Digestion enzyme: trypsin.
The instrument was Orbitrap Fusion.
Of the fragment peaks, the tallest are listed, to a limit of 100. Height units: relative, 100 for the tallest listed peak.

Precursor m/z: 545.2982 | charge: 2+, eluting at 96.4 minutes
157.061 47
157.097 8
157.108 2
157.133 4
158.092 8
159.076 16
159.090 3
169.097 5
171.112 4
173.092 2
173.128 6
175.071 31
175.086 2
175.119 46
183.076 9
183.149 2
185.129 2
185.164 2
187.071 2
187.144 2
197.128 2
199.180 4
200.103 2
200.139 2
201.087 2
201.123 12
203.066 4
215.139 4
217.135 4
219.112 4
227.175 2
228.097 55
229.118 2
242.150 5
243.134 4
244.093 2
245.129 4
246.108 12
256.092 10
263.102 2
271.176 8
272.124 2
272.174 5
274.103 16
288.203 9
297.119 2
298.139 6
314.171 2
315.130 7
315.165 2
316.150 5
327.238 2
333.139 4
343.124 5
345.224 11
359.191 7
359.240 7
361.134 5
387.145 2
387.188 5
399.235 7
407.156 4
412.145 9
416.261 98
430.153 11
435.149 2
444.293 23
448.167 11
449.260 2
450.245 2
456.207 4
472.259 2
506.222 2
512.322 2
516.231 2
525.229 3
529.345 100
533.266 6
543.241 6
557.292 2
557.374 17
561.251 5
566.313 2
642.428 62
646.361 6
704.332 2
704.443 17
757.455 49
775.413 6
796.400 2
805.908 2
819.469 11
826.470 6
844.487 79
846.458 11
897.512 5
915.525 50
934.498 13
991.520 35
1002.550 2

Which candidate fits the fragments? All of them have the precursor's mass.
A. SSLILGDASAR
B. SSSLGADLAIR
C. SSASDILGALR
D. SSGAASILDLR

C, which is SSASDILGALR.

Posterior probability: 99%
Peak labels:
y5 529.345
y4 416.261
y8 844.487
y6 642.428
b3-H2O 228.097
y9 915.525
y7 757.455
b2-H2O 157.061
y1 175.119
b2 175.071
SA internal 159.076
ASD internal 274.103
DI-CO internal 201.123
b3 246.108
b5 448.167
b5-H2O 430.153
ASD-H2O internal 256.092
y2 288.203
y1-NH3 158.092
y2-NH3 271.176
b4-H2O 315.130
y3 359.240
y4-NH3 399.235
SDI-H2O internal 298.139
y8-H2O 826.470
b6-H2O 543.241
SASD internal 361.134
b6 561.251
LGA internal 242.150
ASDI internal 387.188
y9-H2O 897.512
SDI internal 316.150
b4 333.139
AL-CO internal 157.133
IL-CO internal 199.180
LG internal 171.112
SD internal 203.066
y5-NH3 512.322
y10 1002.550
AL internal 185.129
y9-H2O++ 449.260
IL internal 227.175
DI internal 229.118
y1-H2O 157.108
Looks chimeric with: VGDDFIVGLR/2 at m/z 545.80, with b2 157.097, b3 272.124, y3 345.224, y4 444.293, y5 557.374, y6 704.443, y7 819.469, y8 934.498, y9 991.520